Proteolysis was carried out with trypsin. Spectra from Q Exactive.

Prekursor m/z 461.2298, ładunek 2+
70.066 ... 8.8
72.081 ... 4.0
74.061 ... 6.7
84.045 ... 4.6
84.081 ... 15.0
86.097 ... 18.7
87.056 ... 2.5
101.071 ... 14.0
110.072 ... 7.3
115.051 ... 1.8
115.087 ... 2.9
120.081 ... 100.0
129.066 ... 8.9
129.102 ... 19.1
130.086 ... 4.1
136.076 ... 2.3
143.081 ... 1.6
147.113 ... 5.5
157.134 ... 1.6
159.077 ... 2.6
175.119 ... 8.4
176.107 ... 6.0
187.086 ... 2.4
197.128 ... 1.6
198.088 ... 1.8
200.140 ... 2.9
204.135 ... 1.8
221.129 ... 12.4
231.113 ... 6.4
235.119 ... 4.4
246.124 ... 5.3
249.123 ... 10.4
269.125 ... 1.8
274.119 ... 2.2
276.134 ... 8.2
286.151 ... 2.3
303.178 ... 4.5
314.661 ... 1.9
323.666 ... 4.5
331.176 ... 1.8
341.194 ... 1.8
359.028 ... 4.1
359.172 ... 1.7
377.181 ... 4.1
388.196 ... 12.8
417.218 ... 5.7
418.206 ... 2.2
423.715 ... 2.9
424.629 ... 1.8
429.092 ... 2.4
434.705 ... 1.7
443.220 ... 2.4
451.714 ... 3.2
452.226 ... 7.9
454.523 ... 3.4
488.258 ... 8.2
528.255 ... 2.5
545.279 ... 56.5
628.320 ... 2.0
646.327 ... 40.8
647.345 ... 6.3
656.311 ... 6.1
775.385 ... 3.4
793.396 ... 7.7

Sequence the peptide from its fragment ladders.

A neutral mass of 920.445 Da follows from the precursor at m/z 461.2298 with charge 2+.

Series: y; read from: C-terminus; start: water plus a proton (19.018):
y1 175.119: +156.101 = R
y2 303.178: +128.059 = Q
y3 417.218: +114.040 = N
y4 488.258: +71.040 = A
y5 545.279: +57.021 = G
y6 646.327: +101.048 = T
y7 793.396: +147.069 = F
Beyond the last y ion, up to the whole peptide (MH+): 128.06 = a gap, perhaps Q, or A + G

b-ion ladder, read starting at the N-terminus, from a single proton (1.007):
b ion 129.066: +128.059 = a gap, perhaps Q, or A + G
b ion 276.134: +147.068 = F
b ion 377.181: +101.047 = T

Partial sequence: {128.059}FTGANQR.

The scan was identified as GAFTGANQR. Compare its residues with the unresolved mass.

128.059 = GA (calculated 128.059)
Calculated mass 920.446 Da; observed 920.445 Da.

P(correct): 99%
Assigned peaks: [(120.081, "imm F"), (545.279, "y5"), (646.327, "y6"), (101.071, "a2"), (388.196, "y7-H2O++"), (221.129, "internal FT-CO"), (249.123, "internal FT"), (129.066, "b2"), (175.119, "y1"), (276.134, "b3"), (488.258, "y4"), (452.226, "p-H2O++"), (793.396, "y7"), (74.061, "imm T"), (231.113, "internal FT-H2O"), (417.218, "y3"), (84.045, "imm Q-NH3"), (303.178, "y2"), (323.666, "y6++"), (377.181, "b4"), (775.385, "y7-H2O"), (423.715, "y8-H2O++"), (159.077, "internal TG"), (528.255, "y5-NH3"), (87.056, "imm N"), (286.151, "y2-NH3"), (628.320, "y6-H2O"), (314.661, "y6-H2O++"), (359.172, "b4-H2O")]